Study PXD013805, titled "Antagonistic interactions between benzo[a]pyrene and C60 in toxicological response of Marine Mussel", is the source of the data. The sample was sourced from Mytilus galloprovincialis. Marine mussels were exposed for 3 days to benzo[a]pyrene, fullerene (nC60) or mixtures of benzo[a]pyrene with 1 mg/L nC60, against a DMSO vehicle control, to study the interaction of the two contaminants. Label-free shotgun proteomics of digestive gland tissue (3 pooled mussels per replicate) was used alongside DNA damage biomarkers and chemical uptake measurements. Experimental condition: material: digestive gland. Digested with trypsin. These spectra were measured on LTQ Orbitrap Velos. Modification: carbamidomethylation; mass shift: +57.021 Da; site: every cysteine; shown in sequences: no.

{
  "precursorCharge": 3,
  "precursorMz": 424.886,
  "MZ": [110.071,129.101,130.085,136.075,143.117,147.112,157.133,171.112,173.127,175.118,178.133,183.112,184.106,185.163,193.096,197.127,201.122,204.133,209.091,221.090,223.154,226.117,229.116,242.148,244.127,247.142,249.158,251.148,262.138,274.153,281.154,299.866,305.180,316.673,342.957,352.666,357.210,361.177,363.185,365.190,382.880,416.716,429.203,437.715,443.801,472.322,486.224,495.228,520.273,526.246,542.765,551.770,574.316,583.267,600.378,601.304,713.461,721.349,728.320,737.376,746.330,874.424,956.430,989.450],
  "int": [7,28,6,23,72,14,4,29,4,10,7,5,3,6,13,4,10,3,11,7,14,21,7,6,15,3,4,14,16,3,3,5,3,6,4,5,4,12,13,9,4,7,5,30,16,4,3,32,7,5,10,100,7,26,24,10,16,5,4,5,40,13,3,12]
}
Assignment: AVLDKYGYTDK (confidence 0.99)
PTMs: none; Elemental formula: C58H89N13O19; Matched intensity: 68%; Protein: Protein disulfide-isomerase (MGAL_10B041861, A0A8B6G1S8); Location: 183-193; Order not shown by the fragments: none
Ions assigned: 551.770 y9 2+; 143.117 a2; 746.330 y6; 495.228 y8 2+; 437.715 y7 2+; 171.112 b2; 129.101 y1-H2O; 583.267 y5; 136.075 immonium Y; 262.138 y2; 244.127 y2-H2O; 147.112 y1; 874.424 y7; 363.185 y3; 193.096 int. YG-CO; 989.450 y8; 542.765 y9-H2O 2+; 601.304 y10 2+; 201.122 int. LD-CO; 229.116 int. LD; 520.273 int. LDKY; 221.090 int. YG; 130.085 y1-NH3; 526.246 y4; 429.203 y7-NH3 2+; 728.320 y6-H2O; 357.210 int. LDK; 486.224 y8-H2O 2+